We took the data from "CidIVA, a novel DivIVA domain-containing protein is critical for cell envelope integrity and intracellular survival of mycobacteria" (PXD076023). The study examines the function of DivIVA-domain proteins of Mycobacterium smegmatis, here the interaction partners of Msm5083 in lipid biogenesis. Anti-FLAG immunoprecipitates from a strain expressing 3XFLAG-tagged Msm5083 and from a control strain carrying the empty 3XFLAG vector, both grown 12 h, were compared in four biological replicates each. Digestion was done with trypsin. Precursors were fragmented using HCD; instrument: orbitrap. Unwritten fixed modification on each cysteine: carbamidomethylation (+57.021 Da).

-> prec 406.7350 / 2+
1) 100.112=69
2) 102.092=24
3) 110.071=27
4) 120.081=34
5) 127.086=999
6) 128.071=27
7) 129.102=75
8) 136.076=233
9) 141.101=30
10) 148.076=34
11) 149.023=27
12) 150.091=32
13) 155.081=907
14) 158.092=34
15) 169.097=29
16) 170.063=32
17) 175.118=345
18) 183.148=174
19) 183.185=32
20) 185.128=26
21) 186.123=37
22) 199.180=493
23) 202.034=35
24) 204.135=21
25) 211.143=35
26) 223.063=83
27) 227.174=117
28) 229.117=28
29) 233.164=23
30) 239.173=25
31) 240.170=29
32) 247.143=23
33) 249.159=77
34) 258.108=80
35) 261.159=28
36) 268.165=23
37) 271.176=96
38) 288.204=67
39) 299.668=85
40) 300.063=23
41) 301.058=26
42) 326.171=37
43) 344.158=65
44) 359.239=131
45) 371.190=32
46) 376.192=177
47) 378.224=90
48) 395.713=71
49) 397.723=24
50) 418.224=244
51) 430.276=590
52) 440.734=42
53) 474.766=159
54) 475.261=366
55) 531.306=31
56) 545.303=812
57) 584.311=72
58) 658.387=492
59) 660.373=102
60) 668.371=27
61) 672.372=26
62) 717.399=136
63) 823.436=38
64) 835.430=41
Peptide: GPLDAAIR (0.99)
Theoretical neutral mass: 811.4552 Da; Error: +0.3 ppm; Cleavages seen: 7 of 7; Precursor neutral mass: 811.455 Da
Explained peaks: 175.118 y1, 288.204 y2, 359.239 y3, 430.276 y4, 545.303 y5, 658.387 y6, 378.224 y7^2, 155.081 b2, 268.165 b3, 158.092 y1-NH3, 271.176 y2-NH3, 127.086 a2, 240.170 a3, 183.148 PL-CO internal, 185.128 AI internal, 211.143 PL internal, 229.117 LD internal, 258.108 DAA internal, 326.171 PLD internal, 371.190 LDAA internal